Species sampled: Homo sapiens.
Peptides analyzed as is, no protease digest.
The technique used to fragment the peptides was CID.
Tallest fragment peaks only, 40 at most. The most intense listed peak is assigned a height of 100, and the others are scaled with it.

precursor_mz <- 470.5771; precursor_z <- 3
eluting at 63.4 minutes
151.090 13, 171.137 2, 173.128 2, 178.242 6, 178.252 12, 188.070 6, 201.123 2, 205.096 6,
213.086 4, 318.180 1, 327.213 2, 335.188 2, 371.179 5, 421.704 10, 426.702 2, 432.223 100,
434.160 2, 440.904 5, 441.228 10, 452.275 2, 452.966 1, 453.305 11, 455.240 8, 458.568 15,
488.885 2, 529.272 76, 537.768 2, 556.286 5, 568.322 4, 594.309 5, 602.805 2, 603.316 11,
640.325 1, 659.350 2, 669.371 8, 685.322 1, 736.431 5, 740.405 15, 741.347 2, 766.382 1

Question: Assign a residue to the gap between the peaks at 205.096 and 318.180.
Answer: Difference 113.084, in line with leucine or isoleucine (L/I) (residue mass 113.084).

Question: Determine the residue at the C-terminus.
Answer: It is tryptophan (W).

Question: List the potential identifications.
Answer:
  RGISDPDTLHIW	high

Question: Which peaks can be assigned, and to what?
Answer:
mz,ion
173.128,int. IS-CO
201.123,int. IS
205.096,y1
213.086,int. DP
318.180,y2
327.213,b3
335.188,y5^2
371.179,b7^2
421.704,b8^2
432.223,y7-H2O^2
441.228,y7^2
455.240,y3
529.272,b5
537.768,b10-H2O^2
568.322,y4
594.309,b11-H2O^2
603.316,b11^2
669.371,y5
741.347,b7
766.382,y6-H2O

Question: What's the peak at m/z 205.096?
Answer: Ion: y1. m/z: 205.096. Corresponds to the last residue (W), charge 1+.

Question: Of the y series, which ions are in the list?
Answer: y1, y2, y3, y4, y5 and y7.